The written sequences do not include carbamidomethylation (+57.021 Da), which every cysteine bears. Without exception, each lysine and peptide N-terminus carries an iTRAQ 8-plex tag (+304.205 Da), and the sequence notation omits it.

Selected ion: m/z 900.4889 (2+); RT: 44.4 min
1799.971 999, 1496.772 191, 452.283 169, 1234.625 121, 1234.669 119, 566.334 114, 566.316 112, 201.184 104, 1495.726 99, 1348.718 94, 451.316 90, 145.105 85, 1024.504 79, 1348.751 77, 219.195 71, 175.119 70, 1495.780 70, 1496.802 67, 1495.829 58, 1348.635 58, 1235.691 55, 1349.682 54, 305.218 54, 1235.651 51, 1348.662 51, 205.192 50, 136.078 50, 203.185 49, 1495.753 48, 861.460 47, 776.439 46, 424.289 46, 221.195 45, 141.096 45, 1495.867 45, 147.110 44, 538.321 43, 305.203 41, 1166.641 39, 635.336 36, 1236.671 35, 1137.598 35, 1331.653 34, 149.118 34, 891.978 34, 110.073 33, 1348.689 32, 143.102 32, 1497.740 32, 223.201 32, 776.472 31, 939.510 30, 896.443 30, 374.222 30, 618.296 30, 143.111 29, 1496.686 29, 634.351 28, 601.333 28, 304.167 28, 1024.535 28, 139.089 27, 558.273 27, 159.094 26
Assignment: FNPLYLNPQSFR
Chance of being right: 0.99
Modifications: only the fixed ones
Formula: C78[13C]7H126N21[15N]O21
Monoisotopic mass: 1798.9673 Da
Explained intensity: 43%
Cleavages seen: 7 of 11
Source protein: Peptidase M20 dimerisation domain-containing protein (PM20D1, A0ABI7XTH0)
Location: 451-462
Order not fixed by the main ion series: L6-N7, P8-F11
Fragment assignments:
y1+ +R	175.119
y7+	861.460
y8+ +Y	1024.535
y9+ +L	1137.598
y10+ +P	1234.669
y11+ +N	1348.689
b1+ +F	452.283
b2+ +N	566.316
b4+ +PL	776.472
b5+ +Y	939.510
b7+ +LN	1166.641
y11-NH3+	1331.653
a1+	424.289
a2+	538.321
parent-NH3++	891.978
parent+	1799.971
internal PLYLN	601.333
Imm-Y	136.078

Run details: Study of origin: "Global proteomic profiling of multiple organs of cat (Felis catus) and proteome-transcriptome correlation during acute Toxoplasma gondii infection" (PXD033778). Species sampled: Felis catus. Conditions of this sample: time: 7 days post-infection. Proteolysis: trypsin. Data were collected on TripleTOF 5600.